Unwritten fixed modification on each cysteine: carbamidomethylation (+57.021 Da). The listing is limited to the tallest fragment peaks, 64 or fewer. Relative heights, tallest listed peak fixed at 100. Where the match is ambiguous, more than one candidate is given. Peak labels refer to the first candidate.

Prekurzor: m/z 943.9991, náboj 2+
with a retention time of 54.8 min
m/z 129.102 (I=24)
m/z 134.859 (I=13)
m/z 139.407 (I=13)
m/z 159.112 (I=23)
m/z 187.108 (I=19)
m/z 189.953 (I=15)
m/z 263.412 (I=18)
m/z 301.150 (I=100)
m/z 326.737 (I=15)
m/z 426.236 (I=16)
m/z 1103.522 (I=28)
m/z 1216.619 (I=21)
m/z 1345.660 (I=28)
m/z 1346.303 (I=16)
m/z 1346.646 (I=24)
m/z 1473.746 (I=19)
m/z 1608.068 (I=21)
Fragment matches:
- a2, 159.112
- b2, 187.108
- b3, 301.150
- y8, 1103.522
- y9, 1216.619
- y10, 1345.660
- y11, 1473.746
Leading candidate: SVNIKEICWNLQNIR (probable, 90%)
Modifications: only the fixed ones; Calculated mass: 1885.9833 Da; Matched intensity: 57%; Source protein: Serrate RNA effector molecule homolog (SRRT, Q9BXP5); Species: Homo sapiens; Measured neutral mass: 1885.984 Da; Stretches of unproven order: S1-V2, C8-R15

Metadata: The sample material stems from Homo sapiens. The protein sample was treated with trypsin for digestion. Run on Q Exactive HF.